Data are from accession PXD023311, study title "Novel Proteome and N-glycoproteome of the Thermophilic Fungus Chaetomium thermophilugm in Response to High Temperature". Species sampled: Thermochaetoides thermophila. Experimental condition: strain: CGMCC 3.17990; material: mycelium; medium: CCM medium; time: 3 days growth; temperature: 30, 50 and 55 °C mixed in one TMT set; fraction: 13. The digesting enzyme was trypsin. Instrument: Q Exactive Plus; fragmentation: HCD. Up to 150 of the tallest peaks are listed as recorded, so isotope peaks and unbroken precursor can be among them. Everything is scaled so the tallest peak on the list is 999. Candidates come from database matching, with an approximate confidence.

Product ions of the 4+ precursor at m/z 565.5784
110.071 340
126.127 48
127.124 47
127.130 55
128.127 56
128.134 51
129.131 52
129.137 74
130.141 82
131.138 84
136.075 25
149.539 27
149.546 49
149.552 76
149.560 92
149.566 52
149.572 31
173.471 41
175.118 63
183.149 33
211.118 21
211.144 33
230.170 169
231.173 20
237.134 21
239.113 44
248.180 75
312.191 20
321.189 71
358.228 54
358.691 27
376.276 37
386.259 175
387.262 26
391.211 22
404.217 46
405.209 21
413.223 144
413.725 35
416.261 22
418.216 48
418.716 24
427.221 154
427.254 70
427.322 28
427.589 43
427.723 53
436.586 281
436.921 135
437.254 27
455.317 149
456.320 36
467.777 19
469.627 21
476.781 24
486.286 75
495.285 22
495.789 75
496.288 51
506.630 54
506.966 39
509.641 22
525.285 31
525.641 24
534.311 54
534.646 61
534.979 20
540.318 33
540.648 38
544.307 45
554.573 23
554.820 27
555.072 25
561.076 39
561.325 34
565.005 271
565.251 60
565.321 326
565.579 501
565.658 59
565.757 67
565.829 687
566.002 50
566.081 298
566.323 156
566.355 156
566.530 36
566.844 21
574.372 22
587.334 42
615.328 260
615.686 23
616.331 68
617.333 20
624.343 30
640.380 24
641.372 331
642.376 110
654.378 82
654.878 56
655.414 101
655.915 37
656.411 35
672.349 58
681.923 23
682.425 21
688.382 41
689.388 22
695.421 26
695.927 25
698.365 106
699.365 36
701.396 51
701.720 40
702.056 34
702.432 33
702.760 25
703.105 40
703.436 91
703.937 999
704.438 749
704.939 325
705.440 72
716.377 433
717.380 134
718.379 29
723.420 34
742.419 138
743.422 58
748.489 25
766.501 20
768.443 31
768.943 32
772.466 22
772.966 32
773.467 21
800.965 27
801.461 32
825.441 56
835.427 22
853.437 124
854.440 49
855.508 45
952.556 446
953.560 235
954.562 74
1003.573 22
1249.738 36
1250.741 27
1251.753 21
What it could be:
1. [TMT6plex]-QQETHPK[TMT6plex]PLTPQQLR - confident, 99%
Molecular formula: C94[13C]8H169N27[15N]2O28; Error: -2.5 ppm; Share of listed intensity explained: 73%; Cleavages seen: 12 of 14; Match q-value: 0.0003; Protein: Uncharacterized protein (CTHT_0025460, G0S5Z4); Residues the ladder does not order: P11-Q12, Q13-L14
Ions assigned: 110.071 = imm(H), 126.127 = tag reporter, 127.124 = tag reporter, 127.130 = tag reporter, 128.127 = tag reporter, 128.134 = tag reporter, 129.131 = tag reporter, 129.137 = tag reporter, 130.141 = tag reporter, 131.138 = tag reporter, 175.118 = y1, 183.149 = int. PL-CO, 211.118 = int. TH-CO, 211.144 = int. PL, 230.170 = intact tag, 231.173 = intact tag iso1, 239.113 = int. TH, 312.191 = int. PLT, 321.189 = y5++, 358.228 = b1, 416.261 = y3, 418.216 = b5-H2O++, 418.716 = b5-H2O++ iso1, 427.221 = b5++, 427.322 = int. PK[TMT6plex]-CO, 436.586 = b7+++, 436.921 = b7+++ iso1, 437.254 = b7+++ iso2, 455.317 = int. PK[TMT6plex], 456.320 = int. PK[TMT6plex] iso1, 467.777 = y8-H2O++, 469.627 = y10+++, 476.781 = y8++, 486.286 = b2, 506.630 = b9+++, 506.966 = b9+++ iso1, 540.318 = b10+++, 540.648 = b10+++ iso1, 561.076 = precursor-H2O++++, 561.325 = precursor-NH3++++, 565.579 = precursor++++, 565.829 = precursor++++ iso1, 566.081 = precursor++++ iso2, 587.334 = a3, 615.328 = b3, 616.331 = b3 iso1, 617.333 = b3 iso2, 624.343 = y5-NH3, 641.372 = y5, 642.376 = y5 iso1, 654.378 = b7++, 654.878 = b7++ iso1, 655.414 = y9++, 655.915 = y9++ iso1, 656.411 = y9++ iso2, 688.382 = a4, 689.388 = a4 iso1, 695.421 = y10-NH3++, 695.927 = y10-NH3++ iso1, 698.365 = b4-H2O, 699.365 = b4-H2O iso1, 703.937 = y10++, 704.438 = y10++ iso1, 704.939 = y10++ iso2, 705.440 = y10++ iso3, 716.377 = b4, 717.380 = b4 iso1, 718.379 = b4 iso2, 742.419 = y6, 743.422 = y6 iso1, 766.501 = int. PK[TMT6plex]PLT, 772.466 = y11++, 772.966 = y11++ iso1, 773.467 = y11++ iso2, 800.965 = b10-H2O++, 801.461 = b10-NH3++, 825.441 = a5, 835.427 = b5-H2O, 853.437 = b5, 854.440 = b5 iso1, 855.508 = y7, 952.556 = y8, 953.560 = y8 iso1, 954.562 = y8 iso2